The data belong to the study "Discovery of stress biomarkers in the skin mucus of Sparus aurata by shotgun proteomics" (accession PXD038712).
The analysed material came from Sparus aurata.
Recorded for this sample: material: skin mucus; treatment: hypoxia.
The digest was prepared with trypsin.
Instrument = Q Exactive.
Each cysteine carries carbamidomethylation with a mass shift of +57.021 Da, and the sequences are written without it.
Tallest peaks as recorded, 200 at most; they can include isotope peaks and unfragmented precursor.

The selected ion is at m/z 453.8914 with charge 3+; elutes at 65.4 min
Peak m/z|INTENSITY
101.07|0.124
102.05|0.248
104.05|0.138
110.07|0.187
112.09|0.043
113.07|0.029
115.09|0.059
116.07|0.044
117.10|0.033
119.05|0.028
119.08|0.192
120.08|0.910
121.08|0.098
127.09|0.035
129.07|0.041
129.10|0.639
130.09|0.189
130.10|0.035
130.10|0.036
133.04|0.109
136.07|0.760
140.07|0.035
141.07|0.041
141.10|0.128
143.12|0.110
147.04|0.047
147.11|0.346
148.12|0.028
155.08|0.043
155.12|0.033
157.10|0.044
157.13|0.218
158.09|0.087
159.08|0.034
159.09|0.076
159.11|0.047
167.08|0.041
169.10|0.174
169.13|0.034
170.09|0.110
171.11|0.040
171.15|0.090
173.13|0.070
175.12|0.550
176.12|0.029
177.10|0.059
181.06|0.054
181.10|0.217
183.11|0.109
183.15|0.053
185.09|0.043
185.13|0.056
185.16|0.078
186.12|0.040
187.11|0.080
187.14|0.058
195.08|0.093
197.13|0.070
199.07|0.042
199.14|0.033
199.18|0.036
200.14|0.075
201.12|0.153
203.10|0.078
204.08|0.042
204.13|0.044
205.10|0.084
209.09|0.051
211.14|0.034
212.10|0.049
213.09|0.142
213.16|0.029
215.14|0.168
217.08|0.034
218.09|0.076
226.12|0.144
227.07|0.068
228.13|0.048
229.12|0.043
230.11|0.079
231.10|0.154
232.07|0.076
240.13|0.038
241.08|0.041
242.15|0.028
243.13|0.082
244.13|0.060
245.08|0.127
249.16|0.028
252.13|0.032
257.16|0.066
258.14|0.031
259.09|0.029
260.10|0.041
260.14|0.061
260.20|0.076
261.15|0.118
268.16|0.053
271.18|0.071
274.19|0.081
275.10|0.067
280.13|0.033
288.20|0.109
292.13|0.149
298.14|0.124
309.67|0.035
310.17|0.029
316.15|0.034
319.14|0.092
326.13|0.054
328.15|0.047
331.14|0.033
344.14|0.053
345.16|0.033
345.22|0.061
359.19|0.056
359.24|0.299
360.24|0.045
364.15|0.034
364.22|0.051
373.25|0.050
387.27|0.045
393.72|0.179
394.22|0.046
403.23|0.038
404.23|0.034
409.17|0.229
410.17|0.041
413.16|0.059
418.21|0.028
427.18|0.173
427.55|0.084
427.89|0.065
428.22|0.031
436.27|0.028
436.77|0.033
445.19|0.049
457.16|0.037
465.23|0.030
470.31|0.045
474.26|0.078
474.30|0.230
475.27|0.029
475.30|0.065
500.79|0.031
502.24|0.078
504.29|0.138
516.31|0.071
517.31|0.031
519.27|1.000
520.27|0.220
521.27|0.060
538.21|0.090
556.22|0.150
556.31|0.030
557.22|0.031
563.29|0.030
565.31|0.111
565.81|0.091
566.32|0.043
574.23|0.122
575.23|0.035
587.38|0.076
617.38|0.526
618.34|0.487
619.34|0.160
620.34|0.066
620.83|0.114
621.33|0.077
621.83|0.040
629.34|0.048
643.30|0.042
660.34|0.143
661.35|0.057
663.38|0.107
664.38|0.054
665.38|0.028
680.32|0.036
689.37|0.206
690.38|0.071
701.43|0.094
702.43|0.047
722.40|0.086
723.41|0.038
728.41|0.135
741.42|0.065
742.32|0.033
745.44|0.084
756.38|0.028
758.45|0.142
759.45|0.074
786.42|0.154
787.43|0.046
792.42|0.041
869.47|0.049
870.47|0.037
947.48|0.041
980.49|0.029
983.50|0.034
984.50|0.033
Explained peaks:
175.12  y(1) +R
288.20  y(2) +L
359.24  y(3) +A
519.27  y(4) +C
260.14  y(4)(2+)
618.34  y(5) +V
309.67  y(5)(2+)
689.37  y(6) +A
786.42  y(7) +P
393.72  y(7)(2+)
245.08  b(2) +ED
344.14  b(3) +V
445.19  b(4) +T
574.23  b(5) +E
742.32  b(7) +PA
158.09  y(1)-NH3
271.18  y(2)-NH3
502.24  y(4)-NH3
227.07  b(2)-H2O
326.13  b(3)-H2O
427.18  b(4)-H2O
556.22  b(5)-H2O
102.05  a(1)
217.08  a(2)
316.15  a(3)
268.16  int. PAV
280.13  int. EPA-H2O
298.14  int. EPA
328.15  int. TEP
331.14  int. AVC
345.16  int. CAL
112.09  imm R-NH3
133.04  imm C(cam)
176.12  y(1) M+1
310.17  y(5)(2+) M+1
360.24  y(3) M+1
394.22  y(7)(2+) M+1
520.27  y(4) M+1
557.22  b(5)-H2O M+1
575.23  b(5) M+1
619.34  y(5) M+1
620.34  y(5) M+2
690.38  y(6) M+1
787.43  y(7) M+1
Possible identities: {"EDVTEPAVCALR": "99%"}
Mods: only the fixed ones | Formula: C56H94N16O21S | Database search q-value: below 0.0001 | From protein: Junction plakoglobin a (JUP, A0A671TTF4) | Position in protein: 436-447 | Measured neutral mass: 1358.652 Da
Further peaks fit a co-eluting peptide: YQLMVVR, charge 2, m/z 454.75; its peaks: y(2) 274.19, b(2) 292.13, y(3) 373.25, y(4) 504.29, y(5) 617.38, y(6) 745.44